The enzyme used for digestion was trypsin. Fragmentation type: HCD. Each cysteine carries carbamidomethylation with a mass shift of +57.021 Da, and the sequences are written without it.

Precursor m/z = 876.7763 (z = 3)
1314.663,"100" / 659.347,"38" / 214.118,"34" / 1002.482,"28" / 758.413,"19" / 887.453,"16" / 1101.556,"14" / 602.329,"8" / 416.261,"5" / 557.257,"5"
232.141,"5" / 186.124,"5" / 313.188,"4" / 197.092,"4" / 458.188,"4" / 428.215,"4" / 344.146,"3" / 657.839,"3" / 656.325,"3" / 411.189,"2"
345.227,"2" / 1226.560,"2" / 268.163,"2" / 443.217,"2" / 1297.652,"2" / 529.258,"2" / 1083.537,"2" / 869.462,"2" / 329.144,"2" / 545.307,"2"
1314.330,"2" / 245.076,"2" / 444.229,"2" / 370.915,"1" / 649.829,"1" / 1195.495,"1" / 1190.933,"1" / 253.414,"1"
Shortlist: {"NVTQNIQSTQLSSNINTNYVPHR": 0.60}
Measured neutral mass: 2627.307 Da
Explained peaks: 186.124 a2, 197.092 b2-NH3, 214.118 b2, 443.217 b4, 657.839 y11^2, 1297.652 b12-NH3, 1314.663 b12